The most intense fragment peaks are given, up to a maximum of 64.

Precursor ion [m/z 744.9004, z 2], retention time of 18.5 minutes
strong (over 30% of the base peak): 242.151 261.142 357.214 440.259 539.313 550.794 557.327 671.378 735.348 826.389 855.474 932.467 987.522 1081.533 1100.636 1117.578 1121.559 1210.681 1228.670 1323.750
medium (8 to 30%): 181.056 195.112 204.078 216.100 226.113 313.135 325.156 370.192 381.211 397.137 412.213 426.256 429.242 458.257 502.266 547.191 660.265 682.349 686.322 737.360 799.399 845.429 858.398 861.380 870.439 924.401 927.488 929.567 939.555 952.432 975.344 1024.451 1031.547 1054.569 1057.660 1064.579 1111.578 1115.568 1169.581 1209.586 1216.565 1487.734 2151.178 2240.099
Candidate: DKLTVTSQNLQLE (near certain)
Matched intensity: 46%; Backbone bonds with an ion: 7 of 12; Protein match: HLA class II histocompatibility antigen gamma chain (CD74, P04233); Location: 79-91; Species: Homo sapiens; Order not fixed by the main ion series: D1-L3, T6-N9
Fragment ions:
261.142 → y2 +LE
932.467 → y8
1031.547 → y9 +V
357.214 → b3 +DKL
458.257 → b4 +T
557.327 → b5 +V
987.522 → b9
1100.636 → b10 +L
550.794 → b10²⁺
1228.670 → b11 +Q
671.378 → b12²⁺ +L
1115.568 → y10-NH3
226.113 → b2-H2O
440.259 → b4-H2O
539.313 → b5-H2O
855.474 → b8-H2O
1210.681 → b11-H2O
1323.750 → b12-H2O
216.100 → int. SQ
242.151 → int. LQ

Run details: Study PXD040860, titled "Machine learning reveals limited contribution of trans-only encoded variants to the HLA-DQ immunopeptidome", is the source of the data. Organism of origin: Homo sapiens. Sample conditions: run type: fraction series; strain: IHW09093; material: HLA-homozygous B lymphoblastoid cells; medium: RPMI with 15% fetal bovine serum and sodium pyruvate; extract: HLA-DQ-bound peptides (SPVL3 antibody affinity eluate); fraction: RP-HPLC fraction 20. A protease was not used on the sample before the peptides were measured. Run on TripleTOF 5600.